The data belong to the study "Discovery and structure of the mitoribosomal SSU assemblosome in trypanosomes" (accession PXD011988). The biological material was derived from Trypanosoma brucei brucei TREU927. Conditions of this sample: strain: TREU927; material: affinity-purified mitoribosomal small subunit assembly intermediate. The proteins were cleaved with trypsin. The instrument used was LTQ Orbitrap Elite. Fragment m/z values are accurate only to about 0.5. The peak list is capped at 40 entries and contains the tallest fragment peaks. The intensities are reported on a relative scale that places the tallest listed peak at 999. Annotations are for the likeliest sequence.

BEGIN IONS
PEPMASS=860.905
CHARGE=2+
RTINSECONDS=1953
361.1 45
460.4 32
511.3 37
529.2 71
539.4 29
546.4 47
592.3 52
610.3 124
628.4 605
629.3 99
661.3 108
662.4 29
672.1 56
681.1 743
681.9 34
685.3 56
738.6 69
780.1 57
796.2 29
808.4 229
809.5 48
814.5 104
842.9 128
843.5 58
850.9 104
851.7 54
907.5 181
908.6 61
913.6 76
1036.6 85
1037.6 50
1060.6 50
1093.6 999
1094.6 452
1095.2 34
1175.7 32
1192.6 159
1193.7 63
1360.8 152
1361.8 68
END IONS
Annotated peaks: 361.1 b(4), 511.3 b(6)-H2O, 546.4 y(5), 610.3 b(7)-H2O, 628.4 b(7), 629.3 b(7) isotope, 661.3 y(6), 662.4 y(6) isotope, 681.1 y(13)++, 685.3 b(8), 738.6 y(14)++, 780.1 y(15)-H2O++, 808.4 y(7), 809.5 y(7) isotope, 814.5 b(9), 907.5 y(8), 908.6 y(8) isotope, 913.6 b(10), 1036.6 y(9), 1037.6 y(9) isotope, 1060.6 b(11), 1093.6 y(10), 1094.6 y(10) isotope, 1192.6 y(11), 1193.7 y(11) isotope, 1360.8 y(13), 1361.8 y(13) isotope
Call: GSTDPAVGEVFDEQAAK
Estimated confidence: confident
Calculated monoisotopic mass: 1719.7952 Da
Explained intensity: 87%
Backbone bonds with an ion: 9 of 16
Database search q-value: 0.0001
Precursor neutral mass: 1719.795 Da